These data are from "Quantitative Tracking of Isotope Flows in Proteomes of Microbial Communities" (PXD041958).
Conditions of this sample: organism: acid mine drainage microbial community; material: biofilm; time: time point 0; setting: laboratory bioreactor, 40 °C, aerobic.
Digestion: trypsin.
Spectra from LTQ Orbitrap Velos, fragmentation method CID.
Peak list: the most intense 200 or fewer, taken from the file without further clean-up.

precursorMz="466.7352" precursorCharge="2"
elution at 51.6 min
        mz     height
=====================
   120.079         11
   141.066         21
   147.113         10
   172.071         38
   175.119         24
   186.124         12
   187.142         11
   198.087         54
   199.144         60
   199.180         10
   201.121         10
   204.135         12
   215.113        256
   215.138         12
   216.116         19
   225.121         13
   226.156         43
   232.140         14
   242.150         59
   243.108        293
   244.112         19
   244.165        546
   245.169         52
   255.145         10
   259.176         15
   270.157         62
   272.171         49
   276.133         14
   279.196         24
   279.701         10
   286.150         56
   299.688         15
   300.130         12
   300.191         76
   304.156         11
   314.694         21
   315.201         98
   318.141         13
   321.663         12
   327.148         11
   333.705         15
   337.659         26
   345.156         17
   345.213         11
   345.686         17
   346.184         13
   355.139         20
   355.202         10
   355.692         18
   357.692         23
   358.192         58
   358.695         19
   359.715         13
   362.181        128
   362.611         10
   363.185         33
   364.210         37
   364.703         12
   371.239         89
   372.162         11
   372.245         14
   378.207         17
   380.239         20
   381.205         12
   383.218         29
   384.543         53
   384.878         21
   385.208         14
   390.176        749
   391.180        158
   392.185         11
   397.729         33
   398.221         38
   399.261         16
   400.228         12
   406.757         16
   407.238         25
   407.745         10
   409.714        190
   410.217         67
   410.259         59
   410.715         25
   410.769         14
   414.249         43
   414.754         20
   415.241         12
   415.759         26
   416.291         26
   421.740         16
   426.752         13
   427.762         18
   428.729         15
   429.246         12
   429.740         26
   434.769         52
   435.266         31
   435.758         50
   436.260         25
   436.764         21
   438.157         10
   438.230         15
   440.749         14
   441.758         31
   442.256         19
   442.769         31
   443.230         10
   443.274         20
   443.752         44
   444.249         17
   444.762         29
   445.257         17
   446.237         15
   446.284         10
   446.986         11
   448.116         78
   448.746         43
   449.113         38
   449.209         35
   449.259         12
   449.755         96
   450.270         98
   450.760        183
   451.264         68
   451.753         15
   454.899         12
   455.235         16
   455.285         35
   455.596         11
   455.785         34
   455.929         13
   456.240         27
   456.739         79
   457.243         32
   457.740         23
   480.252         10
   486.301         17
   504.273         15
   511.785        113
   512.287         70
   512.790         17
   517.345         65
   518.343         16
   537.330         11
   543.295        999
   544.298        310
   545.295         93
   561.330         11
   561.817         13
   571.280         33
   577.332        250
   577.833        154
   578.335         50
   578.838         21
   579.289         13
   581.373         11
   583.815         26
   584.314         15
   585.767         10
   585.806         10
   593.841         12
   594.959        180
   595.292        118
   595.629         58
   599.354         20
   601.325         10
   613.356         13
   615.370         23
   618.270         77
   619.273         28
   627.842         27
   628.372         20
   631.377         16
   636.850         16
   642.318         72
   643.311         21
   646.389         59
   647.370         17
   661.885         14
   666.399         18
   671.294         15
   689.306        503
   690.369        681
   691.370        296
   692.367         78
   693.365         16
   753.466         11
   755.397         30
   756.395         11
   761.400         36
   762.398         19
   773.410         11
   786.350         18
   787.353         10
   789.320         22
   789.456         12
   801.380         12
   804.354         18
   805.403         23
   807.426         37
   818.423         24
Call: GGGAFPMAPK [near certain, 99%]
Modifications: none | Calculated mass: 931.4586 Da | Precursor error: -2.9 ppm | Measured neutral mass: 931.456 Da | Stretches of unproven order: none
Peak labels: 543.295 [y(5)], 390.176 [b(5)], 690.369 [y(6)], 244.165 [y(2)], 689.306 [b(8)], 544.298 [y(5) 13C], 691.370 [y(6) 13C], 243.108 [b(4)], 215.113 [a(4)], 409.714 [y(8)^2], 391.180 [b(5) 13C], 362.181 [a(5)], 315.201 [y(3)], 692.367 [y(6) 13C2], 618.270 [b(7)], 410.217 [y(8)^2 13C], 245.169 [y(2) 13C], 226.156 [y(2)-H2O], 172.071 [b(3)], 761.400 [y(7)], 363.185 [a(5) 13C], 619.273 [b(7) 13C], 410.715 [y(8)^2 13C2], 818.423 [y(8)], 244.112 [b(4) 13C], 762.398 [y(7) 13C], 216.116 [a(4) 13C], 345.686 [y(6)^2], 693.365 [y(6) 13C3], 671.294 [b(8)-H2O], 446.237 [y(4)], 276.133 [internal GAF], 346.184 [y(6)^2 13C], 381.205 [y(7)^2], 120.079 [immonium F], 372.162 [b(5)-H2O], 392.185 [b(5) 13C2], 147.113 [y(1)]